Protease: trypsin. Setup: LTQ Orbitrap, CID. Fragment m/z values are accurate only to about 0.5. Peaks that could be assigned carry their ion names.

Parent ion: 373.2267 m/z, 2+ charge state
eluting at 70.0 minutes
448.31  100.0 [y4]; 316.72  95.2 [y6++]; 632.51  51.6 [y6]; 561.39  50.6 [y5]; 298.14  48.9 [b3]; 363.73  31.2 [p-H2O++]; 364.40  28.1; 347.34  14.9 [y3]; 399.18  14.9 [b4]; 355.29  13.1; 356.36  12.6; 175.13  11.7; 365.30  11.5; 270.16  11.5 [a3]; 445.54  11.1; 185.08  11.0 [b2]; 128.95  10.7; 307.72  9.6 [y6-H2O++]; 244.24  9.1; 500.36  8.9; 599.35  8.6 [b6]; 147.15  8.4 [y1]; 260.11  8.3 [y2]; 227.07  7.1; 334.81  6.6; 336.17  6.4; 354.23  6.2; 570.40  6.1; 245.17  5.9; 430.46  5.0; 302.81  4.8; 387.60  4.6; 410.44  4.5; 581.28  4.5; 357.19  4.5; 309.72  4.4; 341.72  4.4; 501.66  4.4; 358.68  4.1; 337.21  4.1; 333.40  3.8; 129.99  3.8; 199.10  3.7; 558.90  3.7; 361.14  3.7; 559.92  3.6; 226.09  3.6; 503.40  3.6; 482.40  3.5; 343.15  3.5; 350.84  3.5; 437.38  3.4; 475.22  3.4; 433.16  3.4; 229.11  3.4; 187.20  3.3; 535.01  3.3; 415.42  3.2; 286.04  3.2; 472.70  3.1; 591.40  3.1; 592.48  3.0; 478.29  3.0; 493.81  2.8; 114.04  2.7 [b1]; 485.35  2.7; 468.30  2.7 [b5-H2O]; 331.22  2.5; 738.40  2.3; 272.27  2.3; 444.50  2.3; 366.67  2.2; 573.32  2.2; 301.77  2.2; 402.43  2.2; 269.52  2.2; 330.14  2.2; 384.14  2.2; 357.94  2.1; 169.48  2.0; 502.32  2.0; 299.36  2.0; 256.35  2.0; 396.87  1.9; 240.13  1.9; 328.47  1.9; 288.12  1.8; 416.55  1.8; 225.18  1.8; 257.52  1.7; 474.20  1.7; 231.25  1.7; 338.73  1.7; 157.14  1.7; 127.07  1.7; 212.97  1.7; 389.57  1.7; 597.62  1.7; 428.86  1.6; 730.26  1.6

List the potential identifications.
1) [+42.0106]-AAITSIK	99%